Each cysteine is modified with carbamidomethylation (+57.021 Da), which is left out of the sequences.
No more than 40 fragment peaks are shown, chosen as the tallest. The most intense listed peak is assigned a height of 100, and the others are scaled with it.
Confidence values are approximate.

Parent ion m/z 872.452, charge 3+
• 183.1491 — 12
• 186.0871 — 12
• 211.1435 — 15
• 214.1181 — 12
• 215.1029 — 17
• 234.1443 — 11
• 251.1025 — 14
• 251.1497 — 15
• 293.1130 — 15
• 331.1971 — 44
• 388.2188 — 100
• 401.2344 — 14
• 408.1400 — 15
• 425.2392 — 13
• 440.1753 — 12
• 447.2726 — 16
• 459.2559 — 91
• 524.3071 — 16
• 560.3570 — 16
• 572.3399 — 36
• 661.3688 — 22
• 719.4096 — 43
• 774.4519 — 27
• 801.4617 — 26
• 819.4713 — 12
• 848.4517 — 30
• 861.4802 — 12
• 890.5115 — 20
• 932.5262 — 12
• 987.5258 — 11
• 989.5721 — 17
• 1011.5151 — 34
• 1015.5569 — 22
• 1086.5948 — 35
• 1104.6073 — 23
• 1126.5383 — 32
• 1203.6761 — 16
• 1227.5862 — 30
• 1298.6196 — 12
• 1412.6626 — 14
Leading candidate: VDPLVHLSATAVNATDYEFIAGPSK
Probability correct: 99%
Lower-ranked matches: none
Chemical formula: C118H183N29O38 | Theoretical neutral mass: 2614.3279 Da | Matched intensity: 87% | Bonds covered: 20 of 24 | Source protein: DUF4139 domain-containing protein (LMXM_29_0930, E9B0M2) | Residues: 397-421 | Measured neutral mass: 2614.334 Da
Marked peaks: {"y2": 234.1443, "y3": 331.1971, "y4": 388.2188, "y5": 459.2559, "y6": 572.3399, "y7": 719.4096, "y8": 848.4517, "y9": 1011.5151, "y10": 1126.5383, "y11": 1227.5862, "y12": 1298.6196, "y13": 1412.6626, "b2": 215.1029, "b4": 425.2392, "b5": 524.3071, "b6": 661.3688, "b7": 774.4519, "b8": 861.4802, "b9": 932.5262, "b11": 1104.6073, "b12": 1203.6761, "b10-H2O": 1015.5569, "b11-H2O": 1086.5948, "internal PL-CO": 183.1491, "internal NA": 186.0871, "internal PL": 211.1435, "internal VN": 214.1181, "internal HL": 251.1497, "internal YE": 293.1130, "internal DYE": 408.1400, "internal PLVH": 447.2726, "internal PLVHL": 560.3570}

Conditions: The sample under study is from Leishmania mexicana MHOM/GT/2001/U1103. Recorded for this sample: strain: MHOM/GT/2001/U1103 Cas9 T7; material: flagellar skeletons (axonemes) of promastigotes; genotype: parental (Cas9 T7); extract: detergent- and salt-insoluble flagellar skeleton fraction. Protein digestion was performed with trypsin. Fragmentation by HCD; spectra measured on Q Exactive.